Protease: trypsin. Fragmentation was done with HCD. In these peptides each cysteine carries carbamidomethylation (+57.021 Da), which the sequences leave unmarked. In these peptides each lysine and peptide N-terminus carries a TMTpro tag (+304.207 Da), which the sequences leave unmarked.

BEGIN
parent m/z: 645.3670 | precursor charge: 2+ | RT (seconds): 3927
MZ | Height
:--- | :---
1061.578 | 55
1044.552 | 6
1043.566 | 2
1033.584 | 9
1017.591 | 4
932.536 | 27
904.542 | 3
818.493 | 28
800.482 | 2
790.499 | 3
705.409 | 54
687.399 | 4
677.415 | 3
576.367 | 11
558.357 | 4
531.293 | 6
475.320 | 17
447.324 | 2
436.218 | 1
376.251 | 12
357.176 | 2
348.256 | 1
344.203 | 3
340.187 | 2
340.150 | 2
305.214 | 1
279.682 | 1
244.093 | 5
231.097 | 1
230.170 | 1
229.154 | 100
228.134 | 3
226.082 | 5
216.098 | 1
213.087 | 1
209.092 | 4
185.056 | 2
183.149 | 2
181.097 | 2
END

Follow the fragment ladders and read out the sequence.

Taking the precursor at m/z 645.3670 with its charge of 2+, we get a neutral mass of 1288.719 Da.

Starting from a proton (1.007), the b series reads from the N-terminus:
b1 376.251: +375.244 = A with the terminal +304.21
b2 475.320: +99.069 = V
b3 576.367: +101.047 = T
b4 705.409: +129.042 = E
b5 818.493: +113.084 = L/I
b6 932.536: +114.043 = N
b7 1061.578: +129.042 = E
MH+ minus water minus the last b ion: 210.14 = tentatively L/I + P, order unknown

The steps fix AVTELNE(210.14 Da), where a mass stands for residues that they leave open. I and L are not distinguished.

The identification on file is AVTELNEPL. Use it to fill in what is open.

Gap 210.14 -> PL (210.137)
The whole peptide comes to 1288.720 Da, against 1288.719 measured.

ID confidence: near certain, 99%
Labelled peaks:
- 229.154: y2
- 1061.578: b7
- 705.409: b4
- 818.493: b5
- 932.536: b6
- 475.320: b2
- 376.251: b1
- 576.367: b3
- 1033.584: a7
- 1044.552: b7-NH3
- 226.082: int(NE-H2O)
- 244.093: int(NE)
- 558.357: b3-H2O
- 687.399: b4-H2O
- 904.542: a6
- 228.134: int(LN)
- 677.415: a4
- 790.499: a5
- 340.187: y3-H2O
- 800.482: b5-H2O
- 1043.566: b7-H2O
- 447.324: a2
- 357.176: int(ELN)
- 305.214: intact tag
- 348.256: a1
- 216.098: int(NE-CO)
- 213.087: int(TE-H2O)
- 231.097: int(TE)